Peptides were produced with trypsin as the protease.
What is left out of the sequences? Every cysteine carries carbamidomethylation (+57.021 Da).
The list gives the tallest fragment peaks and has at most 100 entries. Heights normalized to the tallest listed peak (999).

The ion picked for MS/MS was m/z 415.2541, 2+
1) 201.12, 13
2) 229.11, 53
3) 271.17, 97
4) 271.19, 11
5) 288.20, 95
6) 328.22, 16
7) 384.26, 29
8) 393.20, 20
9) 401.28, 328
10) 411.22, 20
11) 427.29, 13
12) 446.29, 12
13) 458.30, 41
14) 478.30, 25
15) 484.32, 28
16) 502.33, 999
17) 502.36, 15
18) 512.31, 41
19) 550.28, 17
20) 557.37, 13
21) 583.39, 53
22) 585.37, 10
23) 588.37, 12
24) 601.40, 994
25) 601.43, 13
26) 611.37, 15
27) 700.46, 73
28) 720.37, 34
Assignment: EVVTILR, probability 0.99
PTMs: none
Elemental formula: C37H68N10O11
Precursor error: -16.0 ppm
Share of listed intensity explained: 90%
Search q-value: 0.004
Measured neutral mass: 828.494 Da
Fragment assignments: [(502.33, "y(4)"), (601.40, "y(5)"), (401.28, "y(3)"), (271.17, "y(2)-NH3"), (288.20, "y(2)"), (700.46, "y(6)"), (229.11, "b(2)"), (583.39, "y(5)-H2O"), (384.26, "y(3)-NH3"), (484.32, "y(4)-H2O"), (411.22, "b(4)-H2O"), (201.12, "a(2)")]